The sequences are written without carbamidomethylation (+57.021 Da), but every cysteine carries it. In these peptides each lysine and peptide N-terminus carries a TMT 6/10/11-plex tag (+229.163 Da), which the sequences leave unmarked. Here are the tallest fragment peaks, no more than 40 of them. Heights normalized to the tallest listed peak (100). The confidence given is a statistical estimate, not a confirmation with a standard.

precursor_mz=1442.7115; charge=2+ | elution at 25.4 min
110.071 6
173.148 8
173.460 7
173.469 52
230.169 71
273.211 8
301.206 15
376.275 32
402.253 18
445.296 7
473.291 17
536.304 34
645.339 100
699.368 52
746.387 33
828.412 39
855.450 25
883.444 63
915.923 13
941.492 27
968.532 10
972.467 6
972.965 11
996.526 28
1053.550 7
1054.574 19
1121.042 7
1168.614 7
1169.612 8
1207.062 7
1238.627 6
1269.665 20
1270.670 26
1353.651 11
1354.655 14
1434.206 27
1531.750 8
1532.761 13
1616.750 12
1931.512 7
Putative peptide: ATAGDTHLGGQDFDTNLLEYCK (high)
Error: -1.0 ppm; Bonds covered: 18 of 21; Species: Chaetomium thermophilum; Order not fixed by the main ion series: G4-D5, G10-Q11, F13-D14
Fragment ions:
110.071 6 imm. H
173.148 8 ?
173.460 7 ?
173.469 52 ?
230.169 71 cleaved tag
273.211 8 a(1)
301.206 15 b(1)
376.275 32 y(1)
402.253 18 b(2)
445.296 7 a(3)
473.291 17 b(3)
536.304 34 y(2)
645.339 100 b(5)
699.368 52 y(3)
746.387 33 b(6)
828.412 39 y(4)
855.450 25 a(7)
883.444 63 b(7)
915.923 13 b(16) 2+
941.492 27 y(5)
968.532 10 a(8)
972.467 6 b(17) 2+
972.965 11 b(17) 2+ M+1
996.526 28 b(8)
1053.550 7 b(9)
1054.574 19 y(6)
1121.042 7 ?
1168.614 7 y(7)
1169.612 8 y(7) M+1
1207.062 7 ?
1238.627 6 b(11)
1269.665 20 y(8)
1270.670 26 y(8) M+1
1353.651 11 b(12)
1354.655 14 b(12) M+1
1434.206 27 precursor-NH3 2+
1531.750 8 y(10)
1532.761 13 y(10) M+1
1616.750 12 ?
1931.512 7 ?

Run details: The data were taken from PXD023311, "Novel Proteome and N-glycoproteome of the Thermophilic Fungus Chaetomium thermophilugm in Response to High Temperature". This sample is of Thermochaetoides thermophila origin. Conditions of this sample: strain: CGMCC 3.17990; material: mycelium; medium: CCM medium; time: 3 days growth; temperature: 30, 50 and 55 °C mixed in one TMT set; fraction: 12. The digestion used trypsin. The peptide ions were fragmented by HCD; the mass spectrometer was Q Exactive Plus.